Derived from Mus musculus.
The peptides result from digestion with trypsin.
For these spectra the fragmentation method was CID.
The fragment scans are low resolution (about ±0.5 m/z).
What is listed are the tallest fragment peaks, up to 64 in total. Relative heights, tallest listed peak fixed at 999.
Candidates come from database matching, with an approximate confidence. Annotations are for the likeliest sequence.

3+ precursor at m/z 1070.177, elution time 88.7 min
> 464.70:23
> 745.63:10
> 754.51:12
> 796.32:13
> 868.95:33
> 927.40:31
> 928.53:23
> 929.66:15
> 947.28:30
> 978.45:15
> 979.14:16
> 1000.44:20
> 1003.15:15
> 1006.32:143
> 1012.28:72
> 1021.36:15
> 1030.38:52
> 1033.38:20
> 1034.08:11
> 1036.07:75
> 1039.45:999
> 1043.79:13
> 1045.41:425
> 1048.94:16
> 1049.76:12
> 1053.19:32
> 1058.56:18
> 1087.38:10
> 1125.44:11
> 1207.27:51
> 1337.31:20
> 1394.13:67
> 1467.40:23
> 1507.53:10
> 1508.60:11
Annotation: 1045.41 -> y22++, 1053.19 -> b20++
Sequence: [+229.1629]-APLCTEQFGSGAPRGCSAAADGSLQWDGAR
Probability correct: 0.50
Runners-up: [+229.1629]-AHTPTPGIYM[+15.9949]GRPTHSGGGGGGGGGGGGGGGGGGGR with an M+1 precursor (confidence 0.15)
Neutral mass: 3207.509 Da